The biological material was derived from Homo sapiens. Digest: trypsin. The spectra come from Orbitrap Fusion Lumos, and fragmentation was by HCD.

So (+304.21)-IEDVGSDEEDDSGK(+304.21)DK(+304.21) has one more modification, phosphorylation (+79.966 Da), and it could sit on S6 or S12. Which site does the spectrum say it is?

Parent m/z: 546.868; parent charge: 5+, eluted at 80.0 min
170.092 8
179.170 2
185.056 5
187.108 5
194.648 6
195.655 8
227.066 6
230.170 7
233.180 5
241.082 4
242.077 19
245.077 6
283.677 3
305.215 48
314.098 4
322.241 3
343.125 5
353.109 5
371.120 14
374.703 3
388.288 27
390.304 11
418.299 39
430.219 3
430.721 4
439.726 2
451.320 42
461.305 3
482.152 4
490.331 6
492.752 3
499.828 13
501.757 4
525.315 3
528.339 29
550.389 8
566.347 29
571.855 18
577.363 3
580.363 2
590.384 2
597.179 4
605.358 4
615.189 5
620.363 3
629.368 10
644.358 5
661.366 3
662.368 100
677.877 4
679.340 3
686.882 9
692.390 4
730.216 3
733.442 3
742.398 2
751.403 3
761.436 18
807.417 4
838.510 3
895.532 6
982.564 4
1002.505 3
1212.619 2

A modification at S6 accounts for y(5)++ at 571.855, y(6)++ at 629.368 and y(7)++ at 686.882, whereas one at S12 does not. Result: site S6, (+304.21)-IEDVGS(+79.97)DEEDDSGK(+304.21)DK(+304.21).

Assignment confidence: 0.99
Matched peaks: 451.320 -> y(1); 566.347 -> y(2); 283.677 -> y(2)++; 499.828 -> y(3)++; 528.339 -> y(4)++; 571.855 -> y(5)++; 629.368 -> y(6)++; 686.882 -> y(7)++; 751.403 -> y(8)++; 418.299 -> b(1); 662.368 -> b(3); 761.436 -> b(4); 620.363 -> y(6)-H2O++; 677.877 -> y(7)-H2O++; 742.398 -> y(8)-H2O++; 807.417 -> y(9)-NH3++; 644.358 -> b(3)-H2O; 1002.505 -> b(7)-H3PO4; 390.304 -> a(1); 733.442 -> a(4); 227.066 -> internal ED-H2O; 245.077 -> internal ED; 490.331 -> internal GK(+304.21); 577.363 -> internal SGK(+304.21); 605.358 -> internal GK(+304.21)D; 692.390 -> internal DSGK(+304.21); 305.215 -> cleaved tag